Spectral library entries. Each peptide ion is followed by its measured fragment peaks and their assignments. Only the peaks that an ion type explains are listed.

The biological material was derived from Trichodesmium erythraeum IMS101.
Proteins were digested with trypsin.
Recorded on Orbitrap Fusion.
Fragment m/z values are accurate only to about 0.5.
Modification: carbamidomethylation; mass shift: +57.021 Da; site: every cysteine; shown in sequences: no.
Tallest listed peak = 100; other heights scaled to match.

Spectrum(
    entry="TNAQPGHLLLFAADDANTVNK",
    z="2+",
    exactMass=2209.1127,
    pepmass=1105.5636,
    ms2={261.05: (100, "y2"), 287.10: (50, "b3"), 461.23: (60, "y4"), 575.25: (55, "y5"), 706.31: (41, "b7"), 932.41: (46, "b9"), 947.46: (57, "y9"), 1018.42: (45, "y10"), 1096.43: (78, "precursor-H2O(2+)"), 1165.49: (64, "y11")}
)
Chance of being right: 0.99

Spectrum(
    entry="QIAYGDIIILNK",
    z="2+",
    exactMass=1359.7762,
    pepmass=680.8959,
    ms2={129.15: (38, "y1-H2O"), 136.05: (100, "imm(Y)"), 147.08: (18, "y1"), 214.15: (68, "a2"), 242.09: (18, "b2"), 261.19: (51, "y2"), 313.15: (27, "b3"), 374.25: (50, "y3"), 487.28: (33, "y4"), 600.41: (17, "y5"), 630.31: (30, "b6-H2O"), 743.34: (29, "b7-H2O"), 856.41: (47, "b8-H2O"), 885.48: (41, "y8"), 886.45: (22, "y8 iso1"), 1119.53: (23, "y10")}
)
Chance of being right: 0.99

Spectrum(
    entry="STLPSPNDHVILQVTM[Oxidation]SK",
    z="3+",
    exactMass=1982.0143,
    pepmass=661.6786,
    ms2={161.11: (24, "a2"), 189.08: (33, "b2"), 234.18: (28, "y2"), 284.15: (57, "b3-H2O"), 381.16: (26, "y3"), 482.29: (47, "y4"), 581.30: (32, "y5"), 709.32: (43, "y6"), 749.84: (100, "y13(2+)"), 792.84: (39, "y14(2+)"), 822.40: (60, "y7"), 823.40: (23, "y7 iso1"), 841.87: (53, "y15(2+)"), 917.47: (17, "y8-H2O"), 935.47: (54, "y8"), 936.48: (21, "y8 iso1"), 1034.52: (27, "y9"), 1171.56: (18, "y10")}
)
Chance of being right: 0.99

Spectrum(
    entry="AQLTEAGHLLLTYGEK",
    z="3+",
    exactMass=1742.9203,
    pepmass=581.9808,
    ms2={129.08: (15, "y1-H2O"), 136.09: (15, "imm(Y)"), 147.12: (26, "y1"), 183.09: (60, "b2-NH3"), 200.13: (100, "b2"), 258.17: (14, "y2-H2O"), 333.22: (37, "y3"), 496.22: (46, "y4"), 497.25: (16, "y4 iso1"), 537.25: (23, "y9(2+)"), 597.27: (52, "y5"), 598.24: (19, "y5 iso1"), 601.28: (22, "y11(2+)"), 666.29: (13, "y12(2+)"), 710.32: (55, "y6"), 711.32: (18, "y6 iso1"), 716.33: (41, "y13(2+)"), 773.37: (37, "y14(2+)"), 823.47: (85, "y7"), 824.43: (31, "y7 iso1"), 936.46: (73, "y8"), 937.45: (27, "y8 iso1"), 1073.52: (23, "y9"), 1074.59: (15, "y9 iso1"), 1130.60: (34, "y10"), 1131.55: (20, "y10 iso1"), 1201.57: (20, "y11"), 1202.63: (16, "y11 iso1")}
)
Chance of being right: 0.99

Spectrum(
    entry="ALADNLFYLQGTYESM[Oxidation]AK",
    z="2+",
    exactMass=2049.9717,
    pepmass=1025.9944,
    ms2={157.09: (38, "a2"), 185.13: (48, "b2"), 200.12: (27, "y2-H2O"), 228.10: (29, "a3"), 343.15: (39, "a4"), 371.15: (27, "b4"), 452.21: (100, "y4"), 453.19: (33, "y4 iso1"), 468.16: (55, "b5-NH3"), 485.26: (30, "b5"), 563.25: (35, "y5-H2O or y10-H2O(2+)"), 581.26: (95, "y5"), 582.25: (27, "y5 iso1"), 598.25: (56, "b6"), 744.26: (40, "y6"), 745.35: (24, "b7"), 902.36: (49, "y8"), 1030.41: (31, "y9"), 1143.45: (34, "y10"), 1144.53: (30, "y10 iso1"), 1306.51: (36, "y11"), 1307.54: (25, "y11 iso1"), 1453.62: (26, "y12"), 1454.56: (24, "y12 iso1")}
)
Chance of being right: 0.99